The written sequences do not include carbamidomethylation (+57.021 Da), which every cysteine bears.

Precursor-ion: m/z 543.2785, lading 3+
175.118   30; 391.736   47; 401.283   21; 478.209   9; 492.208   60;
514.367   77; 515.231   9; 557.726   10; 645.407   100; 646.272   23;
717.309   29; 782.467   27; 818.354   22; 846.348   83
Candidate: RDGWMAEHMLILR, 0.99
Mods: none; Elemental formula: C71H114N22O18S2; Explained intensity: 98%; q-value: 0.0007; Measured neutral mass: 1626.814 Da
Interpreted peaks:
m/z 175.118: y1
m/z 401.283: y3
m/z 514.367: y4
m/z 645.407: y5
m/z 782.467: y6
m/z 391.736: y6^2
m/z 515.231: b4
m/z 646.272: b5
m/z 717.309: b6
m/z 846.348: b7
m/z 492.208: b8^2
m/z 557.726: b9^2
m/z 818.354: a7

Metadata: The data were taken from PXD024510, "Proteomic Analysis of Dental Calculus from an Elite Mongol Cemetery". Protease for the digest: trypsin. Instrument: Q Exactive.